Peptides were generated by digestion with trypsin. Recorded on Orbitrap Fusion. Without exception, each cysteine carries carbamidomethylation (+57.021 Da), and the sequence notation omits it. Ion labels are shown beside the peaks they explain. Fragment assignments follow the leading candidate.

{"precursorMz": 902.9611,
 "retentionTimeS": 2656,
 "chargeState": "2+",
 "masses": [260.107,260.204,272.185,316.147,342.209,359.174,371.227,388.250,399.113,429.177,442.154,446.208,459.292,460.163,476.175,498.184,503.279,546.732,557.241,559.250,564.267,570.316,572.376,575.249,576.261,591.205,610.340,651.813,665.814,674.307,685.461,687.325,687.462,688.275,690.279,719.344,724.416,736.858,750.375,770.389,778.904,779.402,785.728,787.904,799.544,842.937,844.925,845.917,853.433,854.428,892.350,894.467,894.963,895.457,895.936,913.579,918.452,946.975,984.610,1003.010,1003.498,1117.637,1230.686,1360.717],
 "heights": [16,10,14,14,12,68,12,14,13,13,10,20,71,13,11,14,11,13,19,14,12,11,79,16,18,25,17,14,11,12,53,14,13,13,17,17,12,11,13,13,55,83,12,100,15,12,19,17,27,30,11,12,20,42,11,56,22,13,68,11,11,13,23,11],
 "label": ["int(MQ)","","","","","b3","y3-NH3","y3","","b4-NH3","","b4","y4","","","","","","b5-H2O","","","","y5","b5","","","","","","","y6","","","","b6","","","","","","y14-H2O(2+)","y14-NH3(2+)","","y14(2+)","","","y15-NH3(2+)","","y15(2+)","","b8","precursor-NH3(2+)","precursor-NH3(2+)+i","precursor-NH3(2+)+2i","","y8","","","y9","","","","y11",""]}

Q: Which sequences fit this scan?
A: VMQSEDMADLIIAQLK [0.99]

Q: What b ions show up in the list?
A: b3, b4, b5, b6 and b8.

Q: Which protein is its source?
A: 3-ketoacyl-(Acyl-carrier-protein) reductase (NU08_0042, A0A444W3Y8, Flavobacterium anhuiense), residues 206 to 221; the same sequence is also encoded elsewhere (other genes: 1).

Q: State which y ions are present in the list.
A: y3, y4, y5, y6, y8, y9, y11, y14 and y15.